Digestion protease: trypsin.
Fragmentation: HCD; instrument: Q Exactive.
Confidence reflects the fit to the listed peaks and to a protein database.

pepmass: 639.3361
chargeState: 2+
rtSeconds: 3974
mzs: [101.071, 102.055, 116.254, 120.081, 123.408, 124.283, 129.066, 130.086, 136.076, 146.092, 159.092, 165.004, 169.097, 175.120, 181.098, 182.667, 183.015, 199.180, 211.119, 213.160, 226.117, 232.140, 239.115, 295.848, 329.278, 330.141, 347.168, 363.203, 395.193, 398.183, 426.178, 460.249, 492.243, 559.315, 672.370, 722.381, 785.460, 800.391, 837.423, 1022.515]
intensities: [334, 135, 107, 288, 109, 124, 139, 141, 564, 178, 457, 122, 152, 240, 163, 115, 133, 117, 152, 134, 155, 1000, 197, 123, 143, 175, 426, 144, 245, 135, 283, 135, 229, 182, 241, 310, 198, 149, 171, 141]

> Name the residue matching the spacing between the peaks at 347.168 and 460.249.
The peaks are 113.081 apart, matching leucine or isoleucine (L/I) with residue mass 113.084.

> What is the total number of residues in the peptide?
The peptide is 10 residues long.

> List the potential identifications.
QQWLYVIN[+0.9840]GR
Conf.: almost certain, 99%

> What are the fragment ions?
mz,ion
101.071,a1
136.076,immonium Y
159.092,immonium W
175.120,y1
213.160,int(VI)
232.140,y2
239.115,b2-H2O
330.141,y3-NH3
347.168,y3
426.178,b3-NH3
460.249,y4
559.315,y5
722.381,y6

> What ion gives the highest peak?
m/z 232.140 represents y2, namely the last 2 residues (GR), charge 1+.

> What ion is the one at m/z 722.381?
m/z 722.381 is identified as y6, representing the last 6 residues (YVINGR), charge 1+.

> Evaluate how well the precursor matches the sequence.
Taking 639.3355 as the calculated m/z, the error equals +1.0 ppm.

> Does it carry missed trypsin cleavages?
Missed sites: 0.